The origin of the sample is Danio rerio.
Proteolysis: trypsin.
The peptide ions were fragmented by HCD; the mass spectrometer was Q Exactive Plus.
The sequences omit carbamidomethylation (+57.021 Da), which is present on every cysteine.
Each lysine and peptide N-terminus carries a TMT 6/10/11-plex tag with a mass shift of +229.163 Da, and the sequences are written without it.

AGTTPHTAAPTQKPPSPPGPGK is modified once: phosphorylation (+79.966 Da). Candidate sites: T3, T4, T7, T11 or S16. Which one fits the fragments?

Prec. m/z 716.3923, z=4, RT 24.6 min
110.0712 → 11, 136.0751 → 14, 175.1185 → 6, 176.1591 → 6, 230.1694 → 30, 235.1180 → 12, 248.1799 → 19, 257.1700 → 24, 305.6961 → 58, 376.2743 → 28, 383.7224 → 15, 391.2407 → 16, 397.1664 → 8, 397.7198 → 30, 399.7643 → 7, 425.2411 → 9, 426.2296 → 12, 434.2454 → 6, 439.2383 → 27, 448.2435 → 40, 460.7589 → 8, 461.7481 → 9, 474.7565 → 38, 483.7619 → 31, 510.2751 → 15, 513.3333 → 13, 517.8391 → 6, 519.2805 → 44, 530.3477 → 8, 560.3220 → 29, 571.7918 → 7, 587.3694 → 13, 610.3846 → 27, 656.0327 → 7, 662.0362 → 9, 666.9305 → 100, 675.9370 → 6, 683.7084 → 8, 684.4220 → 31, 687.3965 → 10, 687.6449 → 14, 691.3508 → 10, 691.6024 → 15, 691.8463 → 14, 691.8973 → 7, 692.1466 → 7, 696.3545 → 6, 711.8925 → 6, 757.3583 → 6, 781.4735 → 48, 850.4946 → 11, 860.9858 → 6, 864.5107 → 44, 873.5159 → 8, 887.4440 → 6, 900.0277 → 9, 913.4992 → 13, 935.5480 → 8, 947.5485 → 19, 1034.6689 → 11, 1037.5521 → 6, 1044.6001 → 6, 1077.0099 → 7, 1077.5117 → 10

S16 fits y9^2+ at 571.7918 and b13^2+ at 860.9858; the alternative, T11, fails to. The fragment evidence, b7^2+ at 448.2435, b8^2+ at 483.7619 and b9^2+ at 519.2805, agrees with S16 but not with T7. Looking at b7^2+ at 448.2435, b8^2+ at 483.7619 and b9^2+ at 519.2805, the match is with S16, not with T4. S16 is the site: AGTTPHTAAPTQKPPS[Phospho]PPGPGK.

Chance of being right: 0.99
Peak annotations:
110.0712  Imm-H
230.1694  cleaved tag
235.1180  internal PH
376.2743  y1
391.2407  y6^2+
397.7198  b6^2+
439.2383  b7-H2O^2+
448.2435  b7^2+
474.7565  b8-H2O^2+
483.7619  b8^2+
510.2751  b9-H2O^2+
519.2805  b9^2+
530.3477  y3
560.3220  b4
571.7918  y9^2+
587.3694  y4
684.4220  y5
691.8973  precursor-H3PO4^4+
692.1466  precursor-H3PO4^4+ isotope
711.8925  precursor-H2O^4+
781.4735  y6
850.4946  y7-H3PO4
860.9858  b13^2+
864.5107  y13-H3PO4^2+
900.0277  y14-H3PO4^2+
913.4992  y13^2+
935.5480  y15-H3PO4^2+
947.5485  y8-H3PO4
1037.5521  b9
1044.6001  y9-H3PO4